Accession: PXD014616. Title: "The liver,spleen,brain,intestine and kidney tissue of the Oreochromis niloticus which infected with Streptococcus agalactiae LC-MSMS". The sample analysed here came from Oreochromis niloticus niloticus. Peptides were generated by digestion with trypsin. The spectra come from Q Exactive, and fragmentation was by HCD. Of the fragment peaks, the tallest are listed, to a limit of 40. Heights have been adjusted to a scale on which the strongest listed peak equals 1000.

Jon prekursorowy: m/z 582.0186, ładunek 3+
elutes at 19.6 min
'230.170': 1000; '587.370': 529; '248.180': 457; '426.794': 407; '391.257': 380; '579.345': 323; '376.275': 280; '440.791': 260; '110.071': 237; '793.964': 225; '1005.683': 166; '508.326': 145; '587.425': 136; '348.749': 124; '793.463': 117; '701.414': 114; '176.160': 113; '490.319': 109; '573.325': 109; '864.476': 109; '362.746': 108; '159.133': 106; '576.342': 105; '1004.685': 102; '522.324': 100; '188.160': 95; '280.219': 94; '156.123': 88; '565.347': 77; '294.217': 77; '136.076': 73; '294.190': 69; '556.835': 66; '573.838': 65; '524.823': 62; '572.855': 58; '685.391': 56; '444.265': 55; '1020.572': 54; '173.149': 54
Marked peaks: y1 +K(+229.16) 376.275; y2 +N 490.319; y3 +P 587.370; y3(2+) 294.190; y4 +N 701.414; y5 +Y 864.476; y7 +GV 1020.572; b1 +(+229.16)-K(+229.16) 587.425; b1(2+) 294.217; b2(2+) +H 362.746; b3(2+) +G 391.257; b4(2+) +V 440.791; b5(2+) +Y 522.324; b6(2+) +N 579.345; parent-NH3(3+) 576.342; immonium H 110.071; immonium Y 136.076; whole tag 230.170
Leading candidate: (+229.16)-K(+229.16)HGVYNPNK(+229.16) - 99%
Calculated mass: 1743.0400 Da
Precursor error: -3.5 ppm
Matched intensity: 59%
Backbone bonds with an ion: 8 of 8
Protein: Malate dehydrogenase (MDH2, I3KY60)
Location: 156-164
Precursor neutral mass: 1743.034 Da